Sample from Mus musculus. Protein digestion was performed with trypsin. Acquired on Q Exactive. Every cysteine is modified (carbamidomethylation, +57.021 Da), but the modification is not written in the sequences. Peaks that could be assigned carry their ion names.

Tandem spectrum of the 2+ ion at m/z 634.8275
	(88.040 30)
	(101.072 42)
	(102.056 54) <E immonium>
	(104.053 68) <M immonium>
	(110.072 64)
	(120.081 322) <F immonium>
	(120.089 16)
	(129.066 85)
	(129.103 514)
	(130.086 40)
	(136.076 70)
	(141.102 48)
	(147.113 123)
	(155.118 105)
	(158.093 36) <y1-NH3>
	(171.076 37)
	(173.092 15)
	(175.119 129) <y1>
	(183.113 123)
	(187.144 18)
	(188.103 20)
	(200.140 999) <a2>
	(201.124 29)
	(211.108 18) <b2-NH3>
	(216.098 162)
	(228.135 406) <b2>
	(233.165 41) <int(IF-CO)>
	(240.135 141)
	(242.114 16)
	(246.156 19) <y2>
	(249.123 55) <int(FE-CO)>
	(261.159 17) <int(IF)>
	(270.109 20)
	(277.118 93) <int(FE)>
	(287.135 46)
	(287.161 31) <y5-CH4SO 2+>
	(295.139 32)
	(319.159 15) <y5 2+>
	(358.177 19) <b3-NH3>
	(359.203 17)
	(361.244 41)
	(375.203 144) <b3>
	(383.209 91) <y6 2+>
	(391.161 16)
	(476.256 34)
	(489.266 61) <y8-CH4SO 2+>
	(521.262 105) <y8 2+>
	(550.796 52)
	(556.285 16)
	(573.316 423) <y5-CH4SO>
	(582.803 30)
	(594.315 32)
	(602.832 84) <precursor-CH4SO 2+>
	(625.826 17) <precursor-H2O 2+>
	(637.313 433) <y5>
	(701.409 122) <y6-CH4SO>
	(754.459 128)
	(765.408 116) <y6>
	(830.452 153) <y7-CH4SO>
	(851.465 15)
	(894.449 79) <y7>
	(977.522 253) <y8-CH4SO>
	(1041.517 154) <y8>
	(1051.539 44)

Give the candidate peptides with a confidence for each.
NIFEKPFM(ox)AR (prob. 99%)

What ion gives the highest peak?
At m/z 200.140 the ion is a2, which denotes the first 2 residues (NI), charge 1+, minus CO.

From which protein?
Lactadherin (Mfge8, P21956), residues 432 to 441.

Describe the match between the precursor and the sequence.
+1.7 ppm, based on a calculated m/z of 634.8264.